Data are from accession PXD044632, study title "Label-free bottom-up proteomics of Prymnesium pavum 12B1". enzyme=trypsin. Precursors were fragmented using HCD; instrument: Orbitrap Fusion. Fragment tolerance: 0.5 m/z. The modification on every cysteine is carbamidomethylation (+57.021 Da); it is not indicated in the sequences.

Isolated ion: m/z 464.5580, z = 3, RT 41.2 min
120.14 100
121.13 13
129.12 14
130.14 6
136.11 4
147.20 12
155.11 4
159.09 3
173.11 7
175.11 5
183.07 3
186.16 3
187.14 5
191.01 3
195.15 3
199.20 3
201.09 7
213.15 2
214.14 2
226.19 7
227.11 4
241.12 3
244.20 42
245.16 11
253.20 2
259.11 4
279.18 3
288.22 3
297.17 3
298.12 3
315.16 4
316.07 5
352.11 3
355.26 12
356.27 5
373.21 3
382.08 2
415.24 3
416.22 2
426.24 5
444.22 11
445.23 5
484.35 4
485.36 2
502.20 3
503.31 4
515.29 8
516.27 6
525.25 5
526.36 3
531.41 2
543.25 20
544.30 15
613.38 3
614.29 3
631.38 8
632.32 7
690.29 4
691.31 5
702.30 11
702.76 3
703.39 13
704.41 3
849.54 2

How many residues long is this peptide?
12 residues.

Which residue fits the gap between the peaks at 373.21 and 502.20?
With a residue mass of 129.04, glutamate (E) matches the gap of 128.99.

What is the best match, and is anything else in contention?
{"KGEEVFAEEEPK": "confident, 99%"}

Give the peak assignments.
147.20 -> y1, 244.20 -> y2, 373.21 -> y3, 502.20 -> y4, 631.38 -> y5, 702.30 -> y6, 849.54 -> y7, 186.16 -> b2, 315.16 -> b3, 444.22 -> b4, 543.25 -> b5, 690.29 -> b6, 129.12 -> y1-H2O, 355.26 -> y3-H2O, 426.24 -> b4-H2O, 515.29 -> a5, 120.14 -> Imm-F

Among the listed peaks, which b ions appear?
b2, b3, b4, b5 and b6.

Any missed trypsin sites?
Yes: after K1 (1 in all).